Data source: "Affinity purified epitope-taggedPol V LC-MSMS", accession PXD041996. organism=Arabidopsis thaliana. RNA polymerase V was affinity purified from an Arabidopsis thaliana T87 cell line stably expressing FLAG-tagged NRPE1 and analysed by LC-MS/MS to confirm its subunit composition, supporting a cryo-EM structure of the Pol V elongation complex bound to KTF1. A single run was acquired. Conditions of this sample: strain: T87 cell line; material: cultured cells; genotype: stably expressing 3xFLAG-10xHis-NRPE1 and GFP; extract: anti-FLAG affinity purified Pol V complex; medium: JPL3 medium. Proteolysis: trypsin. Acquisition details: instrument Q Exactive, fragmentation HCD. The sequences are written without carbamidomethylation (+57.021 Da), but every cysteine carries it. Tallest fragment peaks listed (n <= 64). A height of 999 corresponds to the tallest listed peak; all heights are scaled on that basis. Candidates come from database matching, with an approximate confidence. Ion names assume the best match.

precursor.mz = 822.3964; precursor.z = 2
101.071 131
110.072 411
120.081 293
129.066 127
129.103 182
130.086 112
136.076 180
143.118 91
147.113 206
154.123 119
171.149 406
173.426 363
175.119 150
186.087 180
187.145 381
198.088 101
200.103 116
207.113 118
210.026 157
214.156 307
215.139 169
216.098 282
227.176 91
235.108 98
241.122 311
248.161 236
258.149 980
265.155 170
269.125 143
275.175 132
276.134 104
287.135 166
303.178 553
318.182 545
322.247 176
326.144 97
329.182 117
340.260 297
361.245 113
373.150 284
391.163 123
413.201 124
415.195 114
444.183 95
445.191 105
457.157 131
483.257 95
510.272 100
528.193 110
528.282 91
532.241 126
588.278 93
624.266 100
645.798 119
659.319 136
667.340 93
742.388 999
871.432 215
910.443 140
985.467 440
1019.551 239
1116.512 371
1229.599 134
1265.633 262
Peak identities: y1+ at 175.119; y2+ at 303.178; y6+ at 742.388; y7+ at 871.432; y8+ at 985.467; y9+ at 1116.512; y10+ at 1229.599; b2+ at 129.066; b3+ at 200.103; b4+ at 287.135; b5+ at 415.195; b6+ at 528.282; b7+ at 659.319; b4-H2O+ at 269.125; b6-H2O+ at 510.272; a2+ at 101.071; internal-GAS-H2O at 198.088; internal-GAS at 216.098; internal-SQL at 329.182
Possible peptides:
1) AGASQLMNEPLNDQR	99%
Mods: none; Formula: C66H110N22O25S; Precursor error: +3.0 ppm; Explained intensity: 33%; Precursor neutral mass: 1642.778 Da; Residues whose order the peaks leave open: A1-G2, P10-D13